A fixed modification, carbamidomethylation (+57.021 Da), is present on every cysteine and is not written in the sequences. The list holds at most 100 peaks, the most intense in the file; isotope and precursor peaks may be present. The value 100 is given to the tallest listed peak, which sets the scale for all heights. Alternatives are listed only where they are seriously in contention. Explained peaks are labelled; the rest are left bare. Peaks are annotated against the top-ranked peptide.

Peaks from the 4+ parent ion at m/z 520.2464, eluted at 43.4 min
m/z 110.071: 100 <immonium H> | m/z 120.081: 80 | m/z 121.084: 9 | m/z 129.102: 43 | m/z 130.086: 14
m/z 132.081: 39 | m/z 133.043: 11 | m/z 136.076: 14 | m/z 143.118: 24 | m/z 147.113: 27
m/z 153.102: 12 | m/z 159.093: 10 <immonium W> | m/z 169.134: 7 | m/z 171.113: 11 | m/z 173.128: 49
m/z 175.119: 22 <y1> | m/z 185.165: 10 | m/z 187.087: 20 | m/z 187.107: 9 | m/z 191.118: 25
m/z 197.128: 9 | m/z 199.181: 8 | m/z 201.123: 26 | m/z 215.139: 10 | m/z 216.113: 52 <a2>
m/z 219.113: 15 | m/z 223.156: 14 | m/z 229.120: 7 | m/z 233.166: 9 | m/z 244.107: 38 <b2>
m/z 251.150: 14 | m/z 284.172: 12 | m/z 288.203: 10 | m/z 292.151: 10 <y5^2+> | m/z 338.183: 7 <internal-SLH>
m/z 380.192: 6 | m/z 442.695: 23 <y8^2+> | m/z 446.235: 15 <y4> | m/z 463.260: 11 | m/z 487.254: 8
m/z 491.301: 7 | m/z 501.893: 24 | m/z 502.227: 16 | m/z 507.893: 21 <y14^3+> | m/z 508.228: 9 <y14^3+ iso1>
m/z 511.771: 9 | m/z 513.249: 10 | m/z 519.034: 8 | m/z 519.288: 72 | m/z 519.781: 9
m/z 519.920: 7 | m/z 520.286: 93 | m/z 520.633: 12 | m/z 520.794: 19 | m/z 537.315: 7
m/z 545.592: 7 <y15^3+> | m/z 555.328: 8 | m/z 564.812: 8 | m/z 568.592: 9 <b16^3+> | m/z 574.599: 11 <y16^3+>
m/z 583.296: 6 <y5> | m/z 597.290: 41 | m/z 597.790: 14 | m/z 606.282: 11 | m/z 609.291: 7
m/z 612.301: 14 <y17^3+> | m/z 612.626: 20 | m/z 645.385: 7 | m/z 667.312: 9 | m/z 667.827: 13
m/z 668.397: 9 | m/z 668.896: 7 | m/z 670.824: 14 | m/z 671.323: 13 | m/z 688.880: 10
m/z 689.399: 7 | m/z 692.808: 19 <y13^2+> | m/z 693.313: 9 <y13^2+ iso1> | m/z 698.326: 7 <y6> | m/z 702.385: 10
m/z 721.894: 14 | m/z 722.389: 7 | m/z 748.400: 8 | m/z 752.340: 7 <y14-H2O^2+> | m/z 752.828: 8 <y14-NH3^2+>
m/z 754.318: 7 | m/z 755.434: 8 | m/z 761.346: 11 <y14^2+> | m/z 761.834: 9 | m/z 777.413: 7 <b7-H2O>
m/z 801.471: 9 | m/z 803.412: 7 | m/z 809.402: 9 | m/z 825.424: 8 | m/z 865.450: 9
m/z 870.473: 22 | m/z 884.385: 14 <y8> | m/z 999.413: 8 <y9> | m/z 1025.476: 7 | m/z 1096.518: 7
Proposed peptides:
- GWLSLHTGNLDGEDHAAER (99%)
Calculated monoisotopic mass: 2076.9613 Da
Precursor neutral mass: 2076.956 Da
Residues whose order the peaks leave open: G1-W2, T7-L10, G12-E13, A17-E18

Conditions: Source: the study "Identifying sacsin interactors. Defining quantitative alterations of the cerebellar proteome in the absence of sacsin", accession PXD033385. The study covers Homo sapiens and Mus musculus. The study asks what sacsin, the protein lost in the neurodegenerative ataxia ARSACS, does in neurons. Endogenous sacsin was immunoprecipitated from SH-SY5Y cells differentiated into neurons, with SACS knockout cells as the negative control, to find its interactors. Label-free proteomics compared cerebella of 5-month-old Sacs knockout and wild-type mice (3 each, each injected twice). Sample details: strain: C57BL/6; material: cerebellum; genotype: wild type; extract: whole tissue lysate (8 M urea); method: Orbitrap Exploris 480. The proteins were cleaved with trypsin. Method used for fragmentation: HCD.